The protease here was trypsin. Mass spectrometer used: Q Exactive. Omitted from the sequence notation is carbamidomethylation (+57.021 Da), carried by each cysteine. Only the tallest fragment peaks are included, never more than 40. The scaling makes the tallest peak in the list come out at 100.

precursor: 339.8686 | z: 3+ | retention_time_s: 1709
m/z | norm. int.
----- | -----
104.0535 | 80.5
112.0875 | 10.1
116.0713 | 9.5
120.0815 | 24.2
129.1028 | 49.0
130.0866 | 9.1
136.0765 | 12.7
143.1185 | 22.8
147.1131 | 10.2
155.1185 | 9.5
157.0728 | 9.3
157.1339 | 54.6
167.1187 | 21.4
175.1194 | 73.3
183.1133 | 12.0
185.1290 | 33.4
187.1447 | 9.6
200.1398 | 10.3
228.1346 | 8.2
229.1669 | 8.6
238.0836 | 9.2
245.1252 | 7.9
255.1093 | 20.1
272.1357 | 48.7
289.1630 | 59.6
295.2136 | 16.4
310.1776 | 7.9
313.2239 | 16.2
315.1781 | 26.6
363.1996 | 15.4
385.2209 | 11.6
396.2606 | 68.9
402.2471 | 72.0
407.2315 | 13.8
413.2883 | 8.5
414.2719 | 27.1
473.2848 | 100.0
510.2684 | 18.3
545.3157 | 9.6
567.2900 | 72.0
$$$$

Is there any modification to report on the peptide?
Negative.

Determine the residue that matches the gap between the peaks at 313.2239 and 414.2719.
The distance between the peaks is 101.0480, which fits the residue mass of threonine (T), 101.0477.

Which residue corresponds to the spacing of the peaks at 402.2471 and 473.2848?
A residue mass of 71.0371, that of alanine (A), matches the observed gap of 71.0377.

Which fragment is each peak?
104.0535 (imm. M); 112.0875 (imm. R-17); 157.1339 (int(AL-28)); 175.1194 (y1); 183.1133 (b2-17); 185.1290 (int(AL)); 200.1398 (b2); 228.1346 (int(LN)); 272.1357 (y2-17); 289.1630 (y2); 295.2136 (b3-18); 313.2239 (b3); 385.2209 (y3-17); 396.2606 (b4-18); 402.2471 (y3); 414.2719 (b4); 473.2848 (y4); 545.3157 (b5)

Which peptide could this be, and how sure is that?
KALTMALNR
Certainty: confident
Alternative assignments: n/a

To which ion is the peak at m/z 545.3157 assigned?
The annotation at m/z 545.3157 is b5, which stands for the first 5 residues (KALTM), charge 1+.

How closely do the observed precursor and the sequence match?
Expected m/z 339.8673; deviation +3.8 ppm.